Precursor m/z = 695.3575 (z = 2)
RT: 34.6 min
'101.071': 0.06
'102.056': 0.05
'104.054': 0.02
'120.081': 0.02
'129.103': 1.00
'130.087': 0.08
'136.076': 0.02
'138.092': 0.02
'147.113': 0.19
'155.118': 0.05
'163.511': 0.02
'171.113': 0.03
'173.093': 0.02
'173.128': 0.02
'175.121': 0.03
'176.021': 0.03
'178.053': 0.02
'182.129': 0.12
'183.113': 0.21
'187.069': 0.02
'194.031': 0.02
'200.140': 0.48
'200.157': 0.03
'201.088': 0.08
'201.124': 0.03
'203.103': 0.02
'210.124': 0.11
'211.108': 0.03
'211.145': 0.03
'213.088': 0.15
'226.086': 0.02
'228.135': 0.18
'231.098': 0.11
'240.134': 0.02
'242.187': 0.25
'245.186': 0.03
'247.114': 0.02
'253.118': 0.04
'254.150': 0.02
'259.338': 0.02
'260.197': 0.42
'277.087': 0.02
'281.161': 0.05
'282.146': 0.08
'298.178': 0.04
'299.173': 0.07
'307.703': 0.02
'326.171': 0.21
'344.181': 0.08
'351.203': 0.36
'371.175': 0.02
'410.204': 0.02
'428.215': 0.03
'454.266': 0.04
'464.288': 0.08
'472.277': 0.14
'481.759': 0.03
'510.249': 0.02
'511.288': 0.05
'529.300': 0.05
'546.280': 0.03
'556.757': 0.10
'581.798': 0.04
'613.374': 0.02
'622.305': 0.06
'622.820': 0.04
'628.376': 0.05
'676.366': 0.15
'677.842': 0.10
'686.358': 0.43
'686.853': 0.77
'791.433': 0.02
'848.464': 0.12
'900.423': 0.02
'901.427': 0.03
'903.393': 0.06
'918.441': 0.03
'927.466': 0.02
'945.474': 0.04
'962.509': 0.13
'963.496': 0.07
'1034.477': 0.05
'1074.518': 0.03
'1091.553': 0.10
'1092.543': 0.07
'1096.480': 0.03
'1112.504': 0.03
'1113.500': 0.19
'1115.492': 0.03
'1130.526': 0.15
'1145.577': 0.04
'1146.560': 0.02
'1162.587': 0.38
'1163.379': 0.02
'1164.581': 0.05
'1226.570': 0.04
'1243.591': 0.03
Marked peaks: y1-H2O (129.103), precursor-NH3²⁺ (686.853), a2 (200.140), precursor-H2O²⁺ (686.358), y2 (260.197), y10 (1162.587), y2-H2O (242.187), internal-PDL (326.171), b10-NH3 (1113.500), y1 (147.113), b2 (228.135), b10 (1130.526), internal-PD (213.088), y4 (472.277), y8 (962.509), y7 (848.464), b2-H2O (210.124), y9 (1091.553), b10-H2O²⁺ (556.757), y1-NH3 (130.087), internal-AE (201.088), b3-NH3 (282.146), b3 (299.173), b11²⁺ (622.305), a1 (101.071), immonium E (102.056), b3-H2O (281.161), y5 (628.376), y4-H2O (454.266), y11-NH3²⁺ (622.820), y10²⁺ (581.798), y8-NH3 (945.474), b11-NH3 (1226.570), b4 (428.215), y9²⁺ (546.280), b10-H2O (1112.504), b8 (918.441), b2-NH3 (211.108), internal-VA (171.113), y8²⁺ (481.759), b8-NH3 (901.427), y9-NH3 (1074.518), b4-H2O (410.204), b8-H2O (900.423), internal-AE-CO (173.093), y6 (791.433), immonium Y (136.076)
ID: QVAENGYRPDLK - 0.99
Formula: C60H96N18O20 | Theoretical neutral mass: 1388.7048 Da | Matched intensity: 73% | Backbone bonds with an ion: 9 of 11 | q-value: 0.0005

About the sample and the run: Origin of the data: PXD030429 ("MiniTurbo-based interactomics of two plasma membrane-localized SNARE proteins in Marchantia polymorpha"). Sample organism: Marchantia polymorpha. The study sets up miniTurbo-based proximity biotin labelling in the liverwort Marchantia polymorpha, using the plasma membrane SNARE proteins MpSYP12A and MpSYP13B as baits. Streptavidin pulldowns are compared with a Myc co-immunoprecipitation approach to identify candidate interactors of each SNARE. Protease for the digest: trypsin. Data were collected with HCD fragmentation on Q Exactive.